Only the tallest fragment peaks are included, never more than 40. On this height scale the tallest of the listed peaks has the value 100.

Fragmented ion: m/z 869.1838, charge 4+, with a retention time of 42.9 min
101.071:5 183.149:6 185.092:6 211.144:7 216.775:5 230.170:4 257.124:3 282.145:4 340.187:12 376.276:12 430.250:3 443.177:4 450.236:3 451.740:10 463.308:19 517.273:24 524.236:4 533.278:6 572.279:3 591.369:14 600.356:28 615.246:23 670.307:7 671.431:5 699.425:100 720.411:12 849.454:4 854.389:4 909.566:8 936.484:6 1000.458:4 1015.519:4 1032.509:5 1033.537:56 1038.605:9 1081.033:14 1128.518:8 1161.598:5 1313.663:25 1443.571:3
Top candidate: [TMT6plex]-AEGLVPLEC[Carbamidomethyl]DPPSSVSDTTQQPSEEQSK[TMT6plex], probability 99%
Share of listed intensity explained: 88%; Backbone bonds with an ion: 15 of 27; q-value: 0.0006
Assignments:
imm. Q	101.071
int(PL-CO)	183.149
int(PS)	185.092
int(PL)	211.144
tag ion	230.170
int(QQ)	257.124
int(PPS)	282.145
int(PLE)	340.187
y1	376.276
b2	430.250
int(PSEE)	443.177
y2	463.308
y7(2+)	517.273
y3	591.369
b4	600.356
int(PLEC[Carbamidomethyl]D)	615.246
a5	671.431
b5	699.425
y4	720.411
y5	849.454
b7	909.566
y6	936.484
y7-H2O	1015.519
y17(2+)	1032.509
y7	1033.537
b8	1038.605
y18(2+)	1081.033
y8	1161.598
b10	1313.663

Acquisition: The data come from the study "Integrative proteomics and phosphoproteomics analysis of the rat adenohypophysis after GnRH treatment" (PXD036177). The sample material stems from Rattus norvegicus. Recorded for this sample: material: adenohypophysis; multiplexed conditions: negative control and GnRH (gonadorelin) treated. The protein sample was treated with trypsin for digestion. Setup: Q Exactive HF, HCD.